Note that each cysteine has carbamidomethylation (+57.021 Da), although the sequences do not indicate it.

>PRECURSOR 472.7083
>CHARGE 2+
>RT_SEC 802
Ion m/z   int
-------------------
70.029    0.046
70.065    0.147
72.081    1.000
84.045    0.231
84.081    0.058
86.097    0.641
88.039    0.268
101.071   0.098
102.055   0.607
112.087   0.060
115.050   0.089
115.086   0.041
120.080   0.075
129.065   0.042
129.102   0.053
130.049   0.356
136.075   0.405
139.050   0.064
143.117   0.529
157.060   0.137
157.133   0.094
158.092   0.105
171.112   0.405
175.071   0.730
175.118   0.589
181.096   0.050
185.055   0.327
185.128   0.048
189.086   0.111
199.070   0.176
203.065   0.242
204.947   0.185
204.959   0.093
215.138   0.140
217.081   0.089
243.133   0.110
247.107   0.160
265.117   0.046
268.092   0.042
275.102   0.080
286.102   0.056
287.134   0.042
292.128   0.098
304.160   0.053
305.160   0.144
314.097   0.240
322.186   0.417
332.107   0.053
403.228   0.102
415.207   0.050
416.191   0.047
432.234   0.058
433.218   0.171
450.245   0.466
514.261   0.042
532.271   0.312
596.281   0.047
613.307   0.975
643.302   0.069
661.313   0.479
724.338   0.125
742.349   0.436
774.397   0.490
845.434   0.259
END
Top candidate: DSEYQFR, near certain, 99%
Theoretical neutral mass: 943.4036 Da; Precursor error: -1.6 ppm; From protein: Titin (Ttn, A2ASS6); Protein positions: 29513-29519; Species: Mus musculus; Observed mass: 943.402 Da; Stretches of unproven order: D1-S2
Interpreted peaks: 84.045 (imm(E-H2O)); 88.039 (a1); 101.071 (imm(Q)); 102.055 (imm(E)); 112.087 (imm(R-NH3)); 120.080 (imm(F)); 136.075 (imm(Y)); 158.092 (y1-NH3); 175.071 (a2); 175.118 (y1); 185.055 (b2-H2O); 189.086 (internal SE-CO); 199.070 (internal SE-H2O); 203.065 (b2); 217.081 (internal SE); 292.128 (internal YQ); 305.160 (y2-NH3); 314.097 (b3-H2O); 322.186 (y2); 332.107 (b3); 432.234 (y3-H2O); 433.218 (y3-NH3); 450.245 (y3); 596.281 (y4-NH3); 613.307 (y4); 724.338 (y5-H2O); 742.349 (y5)
Another precursor seems to contribute: VALEEVER/2 at m/z 472.76, with 171.112 (b2); 304.160 (y2); 403.228 (y3); 532.271 (y4); 661.313 (y5); 774.397 (y6); 845.434 (y7)

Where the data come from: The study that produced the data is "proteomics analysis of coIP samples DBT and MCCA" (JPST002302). Species sampled: Mus musculus. Conditions of this sample: genotype: wild type; treatment: anti-MCCA antibody pull-down. Cleavage enzyme: trypsin. Note that the data were acquired on Q Exactive with HCD fragmentation.